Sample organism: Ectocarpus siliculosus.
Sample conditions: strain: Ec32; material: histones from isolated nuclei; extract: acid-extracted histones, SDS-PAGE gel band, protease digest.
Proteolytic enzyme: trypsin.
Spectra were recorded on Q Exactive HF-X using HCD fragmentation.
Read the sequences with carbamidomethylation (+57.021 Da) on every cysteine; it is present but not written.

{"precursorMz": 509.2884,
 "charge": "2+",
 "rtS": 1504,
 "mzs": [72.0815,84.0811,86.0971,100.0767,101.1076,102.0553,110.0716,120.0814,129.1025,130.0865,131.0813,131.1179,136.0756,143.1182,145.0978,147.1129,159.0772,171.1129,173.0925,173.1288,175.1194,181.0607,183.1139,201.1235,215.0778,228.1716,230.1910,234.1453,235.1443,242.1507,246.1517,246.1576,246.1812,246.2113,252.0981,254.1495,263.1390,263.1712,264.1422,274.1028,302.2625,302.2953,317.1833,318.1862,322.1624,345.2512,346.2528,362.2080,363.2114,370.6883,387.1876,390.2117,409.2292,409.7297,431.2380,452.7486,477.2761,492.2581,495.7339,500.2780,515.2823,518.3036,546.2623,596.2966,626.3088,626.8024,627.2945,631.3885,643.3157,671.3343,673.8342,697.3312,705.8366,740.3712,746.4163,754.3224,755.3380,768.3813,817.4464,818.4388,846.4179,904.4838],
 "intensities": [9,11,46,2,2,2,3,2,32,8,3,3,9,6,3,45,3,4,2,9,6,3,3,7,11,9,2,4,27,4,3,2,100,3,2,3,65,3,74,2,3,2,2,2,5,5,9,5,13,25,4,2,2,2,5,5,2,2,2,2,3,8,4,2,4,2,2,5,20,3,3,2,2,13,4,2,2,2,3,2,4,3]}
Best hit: LSADISAGRK (very strong, 99%)
Formula: C42H76N14O15; Error: +0.8 ppm; Explained intensity: 28%; Cleavages seen: 6 of 9; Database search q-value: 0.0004; Source protein: Tail specific protease domain-containing protein (Esi_0036_0062, D8LLB8); Protein positions: 1053-1062; Protein's organism: Ectocarpus siliculosus; Order not shown by the fragments: S6-R9
Peaks accounted for: 84.0811 (imm. K-NH3), 86.0971 (imm. L/I), 101.1076 (imm. K), 129.1025 (y1-H2O), 130.0865 (y1-NH3), 147.1129 (y1), 173.1288 (a2), 183.1139 (b2-H2O), 201.1235 (b2), 254.1495 (b3-H2O), 274.1028 (internal-SAD), 387.1876 (b4), 409.2292 (y8 2+), 452.7486 (y9 2+), 518.3036 (y5), 631.3885 (y6), 746.4163 (y7), 817.4464 (y8), 904.4838 (y9)